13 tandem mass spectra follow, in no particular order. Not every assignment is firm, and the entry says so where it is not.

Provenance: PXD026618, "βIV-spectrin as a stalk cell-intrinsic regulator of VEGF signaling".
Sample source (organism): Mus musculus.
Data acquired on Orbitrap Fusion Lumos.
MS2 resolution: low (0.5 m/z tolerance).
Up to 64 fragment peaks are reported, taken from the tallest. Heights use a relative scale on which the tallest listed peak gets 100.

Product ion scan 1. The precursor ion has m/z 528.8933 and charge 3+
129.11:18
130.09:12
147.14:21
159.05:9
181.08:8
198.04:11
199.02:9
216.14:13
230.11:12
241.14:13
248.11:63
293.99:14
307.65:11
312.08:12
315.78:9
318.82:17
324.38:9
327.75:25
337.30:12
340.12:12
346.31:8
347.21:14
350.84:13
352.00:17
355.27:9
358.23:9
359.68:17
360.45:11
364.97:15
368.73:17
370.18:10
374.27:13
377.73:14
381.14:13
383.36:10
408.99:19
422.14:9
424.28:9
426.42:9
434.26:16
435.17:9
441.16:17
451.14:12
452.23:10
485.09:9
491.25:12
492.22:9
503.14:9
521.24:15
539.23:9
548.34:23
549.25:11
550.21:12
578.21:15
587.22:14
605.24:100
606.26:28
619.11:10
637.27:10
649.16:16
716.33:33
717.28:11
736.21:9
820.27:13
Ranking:
1. ASS(+79.97)HSSQSQGGGSVTK 0.55
2. ASSHS(+79.97)SQSQGGGSVTK 0.25
3. AS(+79.97)SHSSQSQGGGSVTK 0.10
4. ASSHSS(+79.97)QSQGGGSVTK 0.05
These differ only in where the modification sits.
Ions assigned under the best match: 605.24 is y(7)+ | 248.11 is y(2)+ | 716.33 is y(8)-NH3+ | 606.26 is y(7)+ iso1 | 548.34 is y(6)+ | 147.14 is y(1)+ | 129.11 is y(1)-H2O+ | 434.26 is y(4)+ | 347.21 is y(3)+ | 377.73 is b(8)-H3PO4++ | 491.25 is y(5)+ | 550.21 is b(5)+ | 230.11 is y(2)-H2O+ | 717.28 is y(8)-NH3+ iso1 | 549.25 is y(6)+ iso1 | 383.36 is b(7)++ | 637.27 is b(6)+ | 539.23 is b(6)-H3PO4+ | 159.05 is b(2)+

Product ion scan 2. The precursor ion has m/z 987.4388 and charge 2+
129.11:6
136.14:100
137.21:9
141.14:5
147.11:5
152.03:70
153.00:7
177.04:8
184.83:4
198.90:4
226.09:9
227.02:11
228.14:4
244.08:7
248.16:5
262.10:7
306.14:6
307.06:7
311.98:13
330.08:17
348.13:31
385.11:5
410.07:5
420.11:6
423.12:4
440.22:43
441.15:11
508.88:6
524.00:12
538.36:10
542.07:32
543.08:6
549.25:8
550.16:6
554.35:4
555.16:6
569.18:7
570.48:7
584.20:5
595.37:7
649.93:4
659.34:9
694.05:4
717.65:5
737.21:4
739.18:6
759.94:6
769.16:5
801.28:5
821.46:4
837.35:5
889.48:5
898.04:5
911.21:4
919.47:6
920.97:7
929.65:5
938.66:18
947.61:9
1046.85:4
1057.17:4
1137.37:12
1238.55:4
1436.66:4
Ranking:
1. S(+79.97)RLTPTTPESSSTGTEDK 0.70
2. SRLT(+79.97)PTTPESSSTGTEDK 0.20
These differ only in where the modification sits.
Ions assigned under the best match: 440.22 is b(4)-H3PO4+ | 938.66 is p-H3PO4++ | 1137.37 is y(11)+ | 441.15 is b(4)-H3PO4+ iso1 | 538.36 is b(4)+ | 226.09 is b(2)-H3PO4+ | 549.25 is y(5)+ | 307.06 is b(2)-NH3+ | 262.10 is y(2)+ | 244.08 is y(2)-H2O+ | 570.48 is b(11)-H3PO4++ | 420.11 is b(3)-NH3+ | 306.14 is b(2)-H2O+ | 129.11 is y(1)-H2O+ | 147.11 is y(1)+ | 837.35 is b(7)+ | 737.21 is y(7)+ | 1238.55 is y(12)+ | 1436.66 is y(14)+

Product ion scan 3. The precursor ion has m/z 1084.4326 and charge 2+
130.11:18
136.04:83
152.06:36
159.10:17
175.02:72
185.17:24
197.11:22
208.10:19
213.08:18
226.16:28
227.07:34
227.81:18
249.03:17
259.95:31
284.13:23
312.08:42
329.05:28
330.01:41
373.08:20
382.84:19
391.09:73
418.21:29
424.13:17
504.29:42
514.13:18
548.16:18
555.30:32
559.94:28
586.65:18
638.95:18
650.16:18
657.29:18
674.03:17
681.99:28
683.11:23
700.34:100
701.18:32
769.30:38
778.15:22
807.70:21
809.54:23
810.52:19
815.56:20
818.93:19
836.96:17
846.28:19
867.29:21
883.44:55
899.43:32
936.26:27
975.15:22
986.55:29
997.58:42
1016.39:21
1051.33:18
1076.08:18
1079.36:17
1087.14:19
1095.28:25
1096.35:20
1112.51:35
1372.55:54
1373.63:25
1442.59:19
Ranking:
1. ASSGDIS(+79.97)PYDNNS(+79.97)PVLSER 0.99
Ions assigned: 700.34 is y(6)+ | 136.04 is imm(Y) | 391.09 is y(3)+ | 175.02 is y(1)+ | 883.44 is y(8)-H3PO4+ | 1372.55 is y(12)-H3PO4+ | 997.58 is y(9)-H3PO4+ | 504.29 is y(4)+ | 769.30 is y(7)-H3PO4+ | 1112.51 is y(10)-H3PO4+ | 701.18 is y(6)+ iso1 | 418.21 is b(5)+ | 1095.28 is y(9)+ | 867.29 is y(7)+ | 373.08 is y(3)-H2O+ | 1096.35 is y(9)+ iso1 | 548.16 is y(9)++ | 514.13 is b(6)-NH3+ | 159.10 is b(2)+

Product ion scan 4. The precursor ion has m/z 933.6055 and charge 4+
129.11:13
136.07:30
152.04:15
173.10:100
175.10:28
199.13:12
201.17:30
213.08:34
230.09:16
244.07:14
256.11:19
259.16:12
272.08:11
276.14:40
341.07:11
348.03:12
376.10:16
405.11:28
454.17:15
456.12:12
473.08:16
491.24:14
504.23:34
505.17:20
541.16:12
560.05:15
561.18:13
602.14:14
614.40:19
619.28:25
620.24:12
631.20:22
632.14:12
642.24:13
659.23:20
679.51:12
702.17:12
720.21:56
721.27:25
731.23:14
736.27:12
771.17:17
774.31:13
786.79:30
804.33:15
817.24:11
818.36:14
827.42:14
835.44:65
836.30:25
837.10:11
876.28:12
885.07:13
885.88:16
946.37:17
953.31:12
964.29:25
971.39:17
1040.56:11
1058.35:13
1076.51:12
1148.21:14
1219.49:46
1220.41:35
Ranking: none found

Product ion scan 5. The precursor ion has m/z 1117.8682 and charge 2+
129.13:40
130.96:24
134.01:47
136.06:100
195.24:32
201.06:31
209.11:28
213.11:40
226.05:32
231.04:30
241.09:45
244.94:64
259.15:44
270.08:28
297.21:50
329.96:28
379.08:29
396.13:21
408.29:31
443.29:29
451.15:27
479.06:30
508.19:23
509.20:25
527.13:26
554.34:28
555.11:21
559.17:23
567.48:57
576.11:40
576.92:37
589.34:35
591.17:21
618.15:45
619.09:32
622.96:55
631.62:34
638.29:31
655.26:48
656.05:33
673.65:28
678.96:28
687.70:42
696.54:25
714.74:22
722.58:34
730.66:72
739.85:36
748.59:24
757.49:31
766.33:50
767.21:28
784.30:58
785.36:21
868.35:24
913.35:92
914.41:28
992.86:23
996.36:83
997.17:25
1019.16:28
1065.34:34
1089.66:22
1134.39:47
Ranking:
1. KPAQETEETS(+79.97)S(+79.97)QES(+79.97)AEED 0.40
2. KPAQETEET(+79.97)SS(+79.97)QES(+79.97)AEED 0.30
3. KPAQETEET(+79.97)S(+79.97)SQES(+79.97)AEED 0.20
4. KPAQETEET(+79.97)S(+79.97)S(+79.97)QESAEED 0.10
These differ only in where the modification sits.
Ions assigned under the best match: 913.35 is b(8)+ | 996.36 is b(9)-H2O+ | 784.30 is b(7)+ | 766.33 is b(7)-H2O+ | 297.21 is b(3)+ | 655.26 is b(6)+ | 134.01 is y(1)+ | 226.05 is b(2)+ | 638.29 is b(6)-NH3+ | 209.11 is b(2)-NH3+ | 914.41 is b(8)+ iso1 | 554.34 is b(5)+ | 997.17 is b(9)-H2O+ iso1 | 785.36 is b(7)+ iso1 | 591.17 is b(10)++

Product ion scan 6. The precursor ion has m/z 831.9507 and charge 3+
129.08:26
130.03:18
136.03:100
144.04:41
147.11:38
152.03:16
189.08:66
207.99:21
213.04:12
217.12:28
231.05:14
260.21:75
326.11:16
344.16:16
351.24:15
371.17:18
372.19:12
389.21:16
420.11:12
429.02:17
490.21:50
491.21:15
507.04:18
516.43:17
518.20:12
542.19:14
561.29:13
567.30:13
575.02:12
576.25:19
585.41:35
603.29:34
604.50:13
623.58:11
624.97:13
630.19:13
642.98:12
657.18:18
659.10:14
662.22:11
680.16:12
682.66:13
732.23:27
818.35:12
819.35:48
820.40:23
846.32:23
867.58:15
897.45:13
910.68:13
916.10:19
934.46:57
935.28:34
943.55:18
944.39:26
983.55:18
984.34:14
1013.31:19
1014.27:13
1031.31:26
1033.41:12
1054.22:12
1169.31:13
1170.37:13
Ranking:
1. DTYS(+79.97)DRS(+79.97)GS(+79.97)SS(+79.97)PDSEITELK 0.20
2. DTYS(+79.97)DRS(+79.97)GSS(+79.97)S(+79.97)PDSEITELK 0.20
3. DTYS(+79.97)DRSGS(+79.97)S(+79.97)S(+79.97)PDSEITELK 0.15
4. DTY(+79.97)SDRS(+79.97)GS(+79.97)SS(+79.97)PDSEITELK 0.10
These differ only in where the modification sits.
Ions assigned under the best match: 136.03 is imm(Y) | 260.21 is y(2)+ | 189.08 is a(2)+ | 934.46 is y(8)+ | 490.21 is y(4)+ | 819.35 is y(7)+ | 147.11 is y(1)+ | 935.28 is y(8)+ iso1 | 603.29 is y(5)+ | 217.12 is b(2)+ | 732.23 is y(6)+ or b(11)++ | 944.39 is b(8)-H3PO4+ | 1031.31 is y(9)+ | 129.08 is y(1)-H2O+ | 820.40 is y(7)+ iso1 | 371.17 is y(3)-H2O+ | 516.43 is y(9)++ | 389.21 is y(3)+ | 491.21 is y(4)+ iso1 | 897.45 is b(15)-H3PO4++ | 818.35 is b(6)+ | 662.22 is b(5)+

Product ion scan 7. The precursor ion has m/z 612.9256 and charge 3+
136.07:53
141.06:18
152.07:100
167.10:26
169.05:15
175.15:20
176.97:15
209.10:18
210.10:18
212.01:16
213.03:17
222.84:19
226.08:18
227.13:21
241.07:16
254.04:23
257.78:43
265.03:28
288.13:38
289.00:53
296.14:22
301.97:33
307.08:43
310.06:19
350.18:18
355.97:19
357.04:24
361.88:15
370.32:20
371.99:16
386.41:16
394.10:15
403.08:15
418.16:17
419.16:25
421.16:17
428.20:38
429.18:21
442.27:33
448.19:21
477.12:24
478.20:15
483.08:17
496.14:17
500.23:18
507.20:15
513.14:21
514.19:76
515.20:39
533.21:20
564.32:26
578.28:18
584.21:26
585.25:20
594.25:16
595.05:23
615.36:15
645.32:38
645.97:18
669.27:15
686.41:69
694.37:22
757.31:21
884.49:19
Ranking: not identified

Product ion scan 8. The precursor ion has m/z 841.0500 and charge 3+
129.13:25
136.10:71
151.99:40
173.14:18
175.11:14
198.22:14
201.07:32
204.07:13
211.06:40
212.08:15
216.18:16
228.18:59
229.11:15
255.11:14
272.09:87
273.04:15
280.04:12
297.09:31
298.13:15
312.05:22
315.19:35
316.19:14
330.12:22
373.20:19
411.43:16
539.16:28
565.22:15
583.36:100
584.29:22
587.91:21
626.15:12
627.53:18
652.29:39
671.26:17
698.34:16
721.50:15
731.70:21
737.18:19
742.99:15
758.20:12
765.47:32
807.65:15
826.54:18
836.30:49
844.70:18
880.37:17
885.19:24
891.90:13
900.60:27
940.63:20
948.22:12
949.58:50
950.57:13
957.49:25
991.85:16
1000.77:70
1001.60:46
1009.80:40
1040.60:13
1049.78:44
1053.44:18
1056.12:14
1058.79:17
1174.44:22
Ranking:
1. VQSLEGEKLS(+79.97)PKS(+79.97)DIS(+79.97)PLTPR 0.98
Ions assigned: 583.36 is y(5)+ | 272.09 is y(2)+ | 228.18 is b(2)+ | 652.29 is y(6)-H3PO4+ | 315.19 is b(3)+ | 765.47 is y(7)-H3PO4+ or y(19)+++ | 297.09 is b(3)-H2O+ | 1174.44 is b(20)++ | 584.29 is y(5)+ iso1 | 373.20 is y(3)+ | 880.37 is y(8)-H3PO4+ | 255.11 is y(2)-NH3+ | 175.11 is y(1)+

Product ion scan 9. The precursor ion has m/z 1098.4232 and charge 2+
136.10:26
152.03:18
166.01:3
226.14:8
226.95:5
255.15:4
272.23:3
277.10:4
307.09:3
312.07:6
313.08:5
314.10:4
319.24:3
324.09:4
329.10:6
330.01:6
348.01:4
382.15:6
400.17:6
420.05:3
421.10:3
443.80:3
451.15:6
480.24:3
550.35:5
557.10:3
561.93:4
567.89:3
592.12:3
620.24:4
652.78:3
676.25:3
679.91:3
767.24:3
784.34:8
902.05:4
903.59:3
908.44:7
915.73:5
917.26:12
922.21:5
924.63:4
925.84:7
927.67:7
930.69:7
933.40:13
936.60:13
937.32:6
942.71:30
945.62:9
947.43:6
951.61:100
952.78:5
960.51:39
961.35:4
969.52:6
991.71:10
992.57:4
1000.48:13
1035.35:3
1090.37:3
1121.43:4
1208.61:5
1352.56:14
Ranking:
1. S(+79.97)RSS(+79.97)S(+79.97)VGSSSSYPISSAGPR 0.40
2. S(+79.97)RS(+79.97)SS(+79.97)VGSSSSYPISSAGPR 0.20
3. SRS(+79.97)S(+79.97)S(+79.97)VGSSSSYPISSAGPR 0.10
4. S(+79.97)RS(+79.97)S(+79.97)SVGSSSSYPISSAGPR 0.10
These differ only in where the modification sits.
Ions assigned under the best match: 136.10 is imm(Y) | 1352.56 is y(14)+ | 936.60 is y(18)++ | 784.34 is y(8)+ | 226.14 is b(2)-H3PO4+ | 312.07 is y(3)-NH3+ | 382.15 is y(4)-H2O+ | 400.17 is y(4)+ | 947.43 is y(9)+ | 329.10 is y(3)+ | 1208.61 is y(12)+ | 255.15 is y(2)-NH3+ | 1121.43 is y(11)+ | 324.09 is b(2)+ | 307.09 is b(2)-NH3+ | 480.24 is b(4)-H3PO4+ | 272.23 is y(2)+

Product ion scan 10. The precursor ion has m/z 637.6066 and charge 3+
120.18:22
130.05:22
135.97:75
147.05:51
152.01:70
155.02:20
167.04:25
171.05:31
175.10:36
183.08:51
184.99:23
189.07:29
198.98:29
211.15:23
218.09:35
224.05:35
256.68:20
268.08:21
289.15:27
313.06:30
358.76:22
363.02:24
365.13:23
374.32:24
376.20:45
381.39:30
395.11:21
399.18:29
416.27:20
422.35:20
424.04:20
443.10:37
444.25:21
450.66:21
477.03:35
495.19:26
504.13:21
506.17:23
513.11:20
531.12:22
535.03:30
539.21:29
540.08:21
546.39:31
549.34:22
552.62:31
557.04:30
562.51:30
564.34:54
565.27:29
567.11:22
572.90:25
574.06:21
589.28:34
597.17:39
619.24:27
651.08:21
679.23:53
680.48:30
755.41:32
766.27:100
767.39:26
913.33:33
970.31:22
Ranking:
1. ESSPLYS(+79.97)PGFSDSTSAAK 0.45
2. ESS(+79.97)PLYSPGFSDSTSAAK 0.40
3. ES(+79.97)SPLYSPGFSDSTSAAK 0.15
These differ only in where the modification sits.
Ions assigned under the best match: 766.27 is y(8)+ | 135.97 is imm(Y) | 564.34 is y(6)+ or b(10)-H2O++ | 679.23 is y(7)+ | 147.05 is y(1)+ | 376.20 is y(4)+ | 218.09 is y(2)+ | 913.33 is y(9)+ | 198.98 is b(2)-H2O+ | 189.07 is a(2)+ | 289.15 is y(3)+ | 767.39 is y(8)+ iso1 | 130.05 is y(1)-NH3+ | 970.31 is y(10)+ | 450.66 is b(9)-H3PO4++

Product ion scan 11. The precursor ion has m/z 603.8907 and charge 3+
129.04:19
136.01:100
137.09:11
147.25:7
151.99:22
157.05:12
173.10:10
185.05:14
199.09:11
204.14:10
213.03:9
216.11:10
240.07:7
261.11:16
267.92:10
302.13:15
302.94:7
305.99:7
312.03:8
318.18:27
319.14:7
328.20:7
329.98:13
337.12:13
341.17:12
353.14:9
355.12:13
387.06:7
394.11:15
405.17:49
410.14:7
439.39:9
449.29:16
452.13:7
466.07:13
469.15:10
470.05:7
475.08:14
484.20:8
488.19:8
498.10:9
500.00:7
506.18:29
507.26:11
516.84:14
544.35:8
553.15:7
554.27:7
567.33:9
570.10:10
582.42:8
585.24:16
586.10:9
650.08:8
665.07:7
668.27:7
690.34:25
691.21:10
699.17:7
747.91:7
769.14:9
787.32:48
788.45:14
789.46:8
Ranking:
1. SQS(+79.97)S(+79.97)DTEQPSPTSGGGK 0.85
Ions assigned: 405.17 is y(5)+ | 787.32 is y(9)+ | 506.18 is y(6)+ | 318.18 is y(4)+ | 690.34 is y(8)+ | 129.04 is y(1)-H2O+ | 585.24 is y(7)-H2O+ | 261.11 is y(3)+ | 302.13 is y(7)++ | 394.11 is y(9)++ | 788.45 is y(9)+ iso1 | 355.12 is a(3)+ | 507.26 is y(6)+ iso1 | 691.21 is y(8)+ iso1 | 216.11 is b(2)+ | 204.14 is y(2)+ | 488.19 is y(6)-H2O+ | 665.07 is b(5)+ | 387.06 is y(5)-H2O+ | 668.27 is b(6)-H3PO4+ | 452.13 is b(4)-H3PO4+

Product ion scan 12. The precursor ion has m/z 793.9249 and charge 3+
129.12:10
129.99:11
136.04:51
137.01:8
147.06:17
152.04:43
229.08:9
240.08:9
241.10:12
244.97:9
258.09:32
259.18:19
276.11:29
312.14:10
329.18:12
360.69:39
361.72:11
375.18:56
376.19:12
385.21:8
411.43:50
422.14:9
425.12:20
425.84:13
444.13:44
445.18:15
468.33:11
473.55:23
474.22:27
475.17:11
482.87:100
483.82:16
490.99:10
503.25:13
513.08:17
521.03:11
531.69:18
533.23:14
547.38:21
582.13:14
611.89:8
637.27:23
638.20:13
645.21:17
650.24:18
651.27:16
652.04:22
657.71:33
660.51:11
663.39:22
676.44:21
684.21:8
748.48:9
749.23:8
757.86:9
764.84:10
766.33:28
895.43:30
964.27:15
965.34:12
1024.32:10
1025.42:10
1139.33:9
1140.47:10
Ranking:
1. RTADS(+79.97)S(+79.97)S(+79.97)S(+79.97)EDEEEYVVEK 0.45
2. RT(+79.97)ADS(+79.97)S(+79.97)S(+79.97)SEDEEEYVVEK 0.15
3. RT(+79.97)ADS(+79.97)SS(+79.97)S(+79.97)EDEEEYVVEK 0.15
4. RT(+79.97)ADSS(+79.97)S(+79.97)S(+79.97)EDEEEYVVEK 0.15
These differ only in where the modification sits.
Ions assigned under the best match: 375.18 is y(3)+ | 136.04 is imm(Y) | 444.13 is b(4)+ | 258.09 is b(2)+ | 895.43 is y(7)+ | 276.11 is y(2)+ | 766.33 is y(6)+ | 474.22 is y(4)+ | 637.27 is y(5)+ | 513.08 is b(5)-H3PO4+ or y(8)++ | 147.06 is y(1)+ | 445.18 is b(4)+ iso1 | 241.10 is b(2)-NH3+ | 376.19 is y(3)+ iso1 | 329.18 is b(3)+ | 475.17 is y(4)+ iso1 | 129.99 is y(1)-NH3+ or b(2)++ | 1024.32 is y(8)+ | 312.14 is b(3)-NH3+ | 129.12 is a(1)+ or y(1)-H2O+ | 240.08 is b(2)-H2O+ | 1139.33 is y(9)+

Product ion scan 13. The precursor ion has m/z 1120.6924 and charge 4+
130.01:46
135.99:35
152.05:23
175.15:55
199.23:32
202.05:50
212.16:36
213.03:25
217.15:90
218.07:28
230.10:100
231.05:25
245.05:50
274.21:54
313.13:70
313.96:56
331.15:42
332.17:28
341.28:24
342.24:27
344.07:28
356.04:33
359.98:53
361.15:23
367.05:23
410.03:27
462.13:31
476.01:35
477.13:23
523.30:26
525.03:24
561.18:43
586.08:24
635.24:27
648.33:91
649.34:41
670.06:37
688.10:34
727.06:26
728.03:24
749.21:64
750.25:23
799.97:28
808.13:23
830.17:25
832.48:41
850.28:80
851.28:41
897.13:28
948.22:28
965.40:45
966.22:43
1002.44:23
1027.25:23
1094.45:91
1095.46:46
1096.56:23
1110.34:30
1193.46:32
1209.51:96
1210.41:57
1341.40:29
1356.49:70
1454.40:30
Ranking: unidentified